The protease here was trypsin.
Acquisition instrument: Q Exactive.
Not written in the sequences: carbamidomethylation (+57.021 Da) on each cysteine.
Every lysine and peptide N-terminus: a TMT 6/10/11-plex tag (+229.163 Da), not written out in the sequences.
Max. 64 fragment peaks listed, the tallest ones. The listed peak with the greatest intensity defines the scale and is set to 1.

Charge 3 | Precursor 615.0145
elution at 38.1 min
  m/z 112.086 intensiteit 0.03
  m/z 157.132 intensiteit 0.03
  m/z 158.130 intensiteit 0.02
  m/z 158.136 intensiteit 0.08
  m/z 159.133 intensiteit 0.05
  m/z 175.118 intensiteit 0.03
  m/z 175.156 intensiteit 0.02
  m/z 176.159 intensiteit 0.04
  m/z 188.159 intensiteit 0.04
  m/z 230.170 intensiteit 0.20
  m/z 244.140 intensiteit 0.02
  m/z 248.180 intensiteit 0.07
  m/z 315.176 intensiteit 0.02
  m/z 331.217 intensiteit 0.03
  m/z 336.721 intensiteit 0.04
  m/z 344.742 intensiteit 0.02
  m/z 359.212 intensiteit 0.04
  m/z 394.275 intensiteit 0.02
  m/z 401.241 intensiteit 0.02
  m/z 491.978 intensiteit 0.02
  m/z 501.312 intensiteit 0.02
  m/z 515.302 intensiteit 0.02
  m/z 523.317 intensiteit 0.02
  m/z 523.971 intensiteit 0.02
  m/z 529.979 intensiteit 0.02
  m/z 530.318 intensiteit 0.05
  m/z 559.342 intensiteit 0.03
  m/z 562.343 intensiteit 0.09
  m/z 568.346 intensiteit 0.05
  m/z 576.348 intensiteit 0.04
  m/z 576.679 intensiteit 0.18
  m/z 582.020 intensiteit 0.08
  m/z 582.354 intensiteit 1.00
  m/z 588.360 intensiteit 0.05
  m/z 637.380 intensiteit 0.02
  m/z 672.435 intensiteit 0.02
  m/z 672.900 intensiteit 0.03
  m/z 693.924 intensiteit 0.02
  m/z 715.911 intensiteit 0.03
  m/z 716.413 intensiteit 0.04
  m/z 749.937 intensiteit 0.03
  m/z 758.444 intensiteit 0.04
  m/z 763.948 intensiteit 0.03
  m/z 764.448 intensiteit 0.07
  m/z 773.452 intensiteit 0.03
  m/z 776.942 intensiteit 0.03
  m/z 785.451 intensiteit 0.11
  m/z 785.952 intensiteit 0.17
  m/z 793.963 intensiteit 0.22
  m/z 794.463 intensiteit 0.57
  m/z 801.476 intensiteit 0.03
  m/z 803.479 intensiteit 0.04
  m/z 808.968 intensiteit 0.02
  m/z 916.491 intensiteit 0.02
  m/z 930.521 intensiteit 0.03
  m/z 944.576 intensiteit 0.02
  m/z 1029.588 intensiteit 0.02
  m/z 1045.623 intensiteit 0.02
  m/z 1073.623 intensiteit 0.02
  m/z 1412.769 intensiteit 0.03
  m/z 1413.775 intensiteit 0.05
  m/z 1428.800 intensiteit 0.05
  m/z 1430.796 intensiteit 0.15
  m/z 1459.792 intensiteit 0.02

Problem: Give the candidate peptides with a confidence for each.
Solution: EKVEEKAS[+79.9663]R
Confidence: near certain, 99%

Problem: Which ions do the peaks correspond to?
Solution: R-NH3 immonium (112.086), y1 (175.118), cleaved tag (230.170), y2-H3PO4 (244.140), y3-H3PO4 (315.176), a1 (331.217), y4-H3PO4^2 (336.721), b1 (359.212), y5-H3PO4^2 (401.241), y7-H3PO4^2 (515.302), precursor-H3PO4^3 (582.354), y4-H3PO4 (672.435), y8-H3PO4^2 (693.924), y5-H3PO4 (801.476), y6-H3PO4 (930.521), b4 (944.576), y7-H3PO4 (1029.588), a5 (1045.623), b5 (1073.623)

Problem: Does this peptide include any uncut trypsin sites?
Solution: 2 altogether: after K2 and K6.

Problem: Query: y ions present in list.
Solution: y1.

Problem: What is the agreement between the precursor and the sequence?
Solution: Calculation gives m/z 615.0146, hence an error of -0.2 ppm.

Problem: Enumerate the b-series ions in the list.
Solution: b1, b4 and b5.